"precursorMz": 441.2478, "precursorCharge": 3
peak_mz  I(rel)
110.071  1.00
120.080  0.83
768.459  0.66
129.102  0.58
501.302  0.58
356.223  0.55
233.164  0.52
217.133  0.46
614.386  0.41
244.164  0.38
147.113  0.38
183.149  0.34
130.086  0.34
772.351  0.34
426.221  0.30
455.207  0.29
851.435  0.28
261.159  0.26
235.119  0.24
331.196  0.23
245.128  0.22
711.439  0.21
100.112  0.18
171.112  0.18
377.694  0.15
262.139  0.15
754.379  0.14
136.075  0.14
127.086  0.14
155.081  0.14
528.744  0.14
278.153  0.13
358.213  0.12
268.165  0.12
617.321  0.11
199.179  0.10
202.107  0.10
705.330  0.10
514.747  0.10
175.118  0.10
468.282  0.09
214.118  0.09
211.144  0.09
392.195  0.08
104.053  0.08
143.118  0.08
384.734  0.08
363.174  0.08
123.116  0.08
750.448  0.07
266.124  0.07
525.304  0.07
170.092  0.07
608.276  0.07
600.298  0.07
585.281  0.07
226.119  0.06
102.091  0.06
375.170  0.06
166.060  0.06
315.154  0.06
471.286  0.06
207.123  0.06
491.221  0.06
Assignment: PFILPHQQVDK (0.99)
PTMs: none
Calculated mass: 1320.7190 Da
Precursor error: +1.9 ppm
Matched intensity: 39%
Backbone bonds with an ion: 7 of 10
Termini: one end was not made by the enzyme
Residues whose order the peaks leave open: P1-F2, Q7-V9
Matched peaks: y1 147.113 | y2 262.139 | y5 617.321 | y6 754.379 | y6^2 377.694 | y7 851.435 | y7^2 426.221 | b2 245.128 | b3 358.213 | y1-H2O 129.102 | y1-NH3 130.086 | y5-NH3 600.298 | a2 217.133 | int PHQ 363.174 | int PHQQVD 705.330 | immonium H 110.071 | immonium F 120.080

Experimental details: Sample from Homo sapiens. The proteins had been digested by trypsin. The fragmentation method was HCD, and the measurements were made on LTQ Orbitrap Velos.